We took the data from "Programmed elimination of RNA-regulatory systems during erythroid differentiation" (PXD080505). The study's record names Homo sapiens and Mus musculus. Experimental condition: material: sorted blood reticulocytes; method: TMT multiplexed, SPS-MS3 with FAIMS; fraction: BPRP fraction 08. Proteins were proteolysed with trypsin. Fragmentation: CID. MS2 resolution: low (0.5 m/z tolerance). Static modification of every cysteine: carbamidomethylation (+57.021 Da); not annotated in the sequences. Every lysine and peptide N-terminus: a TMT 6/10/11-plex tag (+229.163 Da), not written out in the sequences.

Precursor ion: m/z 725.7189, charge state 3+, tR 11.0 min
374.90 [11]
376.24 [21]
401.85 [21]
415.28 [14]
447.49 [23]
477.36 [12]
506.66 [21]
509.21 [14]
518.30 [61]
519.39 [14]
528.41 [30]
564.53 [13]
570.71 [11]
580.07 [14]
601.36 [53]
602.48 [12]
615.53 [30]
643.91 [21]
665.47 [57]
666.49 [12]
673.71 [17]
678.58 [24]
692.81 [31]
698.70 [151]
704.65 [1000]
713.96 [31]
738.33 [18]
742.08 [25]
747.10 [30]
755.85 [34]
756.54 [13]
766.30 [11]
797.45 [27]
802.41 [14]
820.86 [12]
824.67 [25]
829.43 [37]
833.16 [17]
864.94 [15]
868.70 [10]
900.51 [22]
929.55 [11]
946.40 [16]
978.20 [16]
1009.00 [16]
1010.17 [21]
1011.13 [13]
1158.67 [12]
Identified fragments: 376.24 y1; 447.49 y2; 518.30 y3; 401.85 y5^2; 824.67 y13^2; 528.41 b3; 643.91 b10^2; 829.43 b13^2; 900.51 b15^2; 678.58 b11-H2O^2; 519.39 y3+i
Top hit: NAIHTYTQAGSHM[Oxidation]AAK
Match confidence: near certain, 99%
Formula: C88[13C]8H153N25[15N]2O28S
Precursor mass error: +1.9 ppm
Intensity explained: 14%
Backbone bonds with an ion: 6 of 15
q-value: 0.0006
Organism: Mus musculus